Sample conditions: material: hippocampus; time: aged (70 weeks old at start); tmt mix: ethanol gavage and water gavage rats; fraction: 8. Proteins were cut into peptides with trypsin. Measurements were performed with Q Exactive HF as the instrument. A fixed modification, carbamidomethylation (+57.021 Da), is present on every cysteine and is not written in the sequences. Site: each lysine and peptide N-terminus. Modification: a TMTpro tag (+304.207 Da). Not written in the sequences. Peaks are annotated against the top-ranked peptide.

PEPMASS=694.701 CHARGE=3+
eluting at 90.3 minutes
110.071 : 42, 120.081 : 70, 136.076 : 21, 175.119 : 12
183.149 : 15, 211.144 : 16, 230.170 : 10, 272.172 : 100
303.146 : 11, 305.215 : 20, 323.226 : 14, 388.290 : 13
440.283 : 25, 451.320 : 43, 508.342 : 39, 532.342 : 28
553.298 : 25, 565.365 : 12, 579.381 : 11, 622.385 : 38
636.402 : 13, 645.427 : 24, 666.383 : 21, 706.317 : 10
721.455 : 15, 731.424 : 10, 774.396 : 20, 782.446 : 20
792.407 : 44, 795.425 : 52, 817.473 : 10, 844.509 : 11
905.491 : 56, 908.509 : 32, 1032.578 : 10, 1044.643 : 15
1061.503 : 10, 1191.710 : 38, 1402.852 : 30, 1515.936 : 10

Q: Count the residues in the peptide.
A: The peptide has 15 residues.

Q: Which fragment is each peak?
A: 175.12 -> y1 +R; 272.17 -> y2 +P; 706.32 -> y6; 1061.50 -> y9 +NQL; 553.30 -> b2 +TM[Oxidation]; 666.38 -> b3 +L; 795.43 -> b4 +E; 908.51 -> b5 +L; 731.42 -> b4-CH4SO; 844.51 -> b5-CH4SO; 120.08 -> imm. F; 305.22 -> whole tag

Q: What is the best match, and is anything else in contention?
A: TM[Oxidation]LELINQLDGFDPR
ID confidence: 99%

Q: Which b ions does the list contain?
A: b2, b3, b4 and b5.

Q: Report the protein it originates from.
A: 26S proteasome regulatory subunit 7 (Psmc2, Q63347), residues 298 to 312.